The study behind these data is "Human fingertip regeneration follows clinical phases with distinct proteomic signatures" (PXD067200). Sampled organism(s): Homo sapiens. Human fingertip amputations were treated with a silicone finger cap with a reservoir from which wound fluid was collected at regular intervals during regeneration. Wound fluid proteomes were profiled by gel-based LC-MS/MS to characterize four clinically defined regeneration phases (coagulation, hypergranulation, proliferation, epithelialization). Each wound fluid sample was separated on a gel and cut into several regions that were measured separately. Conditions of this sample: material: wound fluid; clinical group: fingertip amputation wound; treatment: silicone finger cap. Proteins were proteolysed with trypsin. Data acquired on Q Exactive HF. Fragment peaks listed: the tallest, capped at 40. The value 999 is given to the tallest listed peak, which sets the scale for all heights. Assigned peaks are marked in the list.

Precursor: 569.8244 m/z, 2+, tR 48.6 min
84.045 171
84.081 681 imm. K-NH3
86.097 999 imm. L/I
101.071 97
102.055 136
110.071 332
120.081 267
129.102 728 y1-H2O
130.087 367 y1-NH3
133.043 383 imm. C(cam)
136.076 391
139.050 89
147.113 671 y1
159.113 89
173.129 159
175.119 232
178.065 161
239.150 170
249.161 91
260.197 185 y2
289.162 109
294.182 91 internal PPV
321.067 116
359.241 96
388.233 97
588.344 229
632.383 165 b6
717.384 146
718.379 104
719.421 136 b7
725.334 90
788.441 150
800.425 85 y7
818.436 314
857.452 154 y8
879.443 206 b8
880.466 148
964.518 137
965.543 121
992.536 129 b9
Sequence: [Delta:H(2)C(2)]-VRGPPVSC[Carbamidomethyl]IK
Confidence in the match: 0.70
Other contenders: something else - 0.30
Observed mass: 1137.634 Da